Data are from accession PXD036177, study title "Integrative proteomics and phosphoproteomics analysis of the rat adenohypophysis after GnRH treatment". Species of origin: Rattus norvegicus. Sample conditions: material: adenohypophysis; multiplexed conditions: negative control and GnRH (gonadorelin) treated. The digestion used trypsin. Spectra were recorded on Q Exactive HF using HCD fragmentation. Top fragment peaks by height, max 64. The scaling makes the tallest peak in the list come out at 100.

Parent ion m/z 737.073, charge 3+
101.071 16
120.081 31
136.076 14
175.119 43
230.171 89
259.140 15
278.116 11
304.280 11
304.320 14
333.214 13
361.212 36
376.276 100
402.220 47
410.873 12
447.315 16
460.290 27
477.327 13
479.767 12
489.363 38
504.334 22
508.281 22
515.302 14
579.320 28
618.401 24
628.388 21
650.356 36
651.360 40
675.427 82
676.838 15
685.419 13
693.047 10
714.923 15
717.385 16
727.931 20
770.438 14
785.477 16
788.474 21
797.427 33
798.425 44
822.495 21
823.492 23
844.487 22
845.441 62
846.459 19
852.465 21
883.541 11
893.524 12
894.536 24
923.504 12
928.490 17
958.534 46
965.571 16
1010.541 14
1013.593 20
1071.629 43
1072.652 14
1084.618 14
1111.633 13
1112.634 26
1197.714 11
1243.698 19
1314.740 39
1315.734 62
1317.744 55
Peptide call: (tmt)-LNMEQLLQSASM(ox)ELK(tmt) (0.99)
Modifications: a TMT 6/10/11-plex tag on the N-terminus, oxidation on M12 and a TMT 6/10/11-plex tag on K15 | Calculated monoisotopic mass: 2208.1900 Da | Intensity explained: 27% | Cleavages seen: 9 of 14 | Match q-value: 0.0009 | Measured neutral mass: 2208.197 Da | Order not shown by the fragments: L1-E4, L7-Q8, S11-M12
Peak labels: [(376.276, "y1"), (230.171, "whole tag"), (845.441, "b5"), (958.534, "b6"), (489.363, "y2"), (618.401, "y3"), (852.465, "y5"), (788.474, "y5-CH4SO"), (101.071, "imm Q"), (717.385, "b4"), (1010.541, "y7"), (923.504, "y6")]
Likely also present: (tmt)-MFAAFPTTK(tmt) [z=2] - y2 477.327, b2 508.281, b3 579.320, b4 650.356, y4 675.427, b5 797.427, y5 822.495, y8 1111.633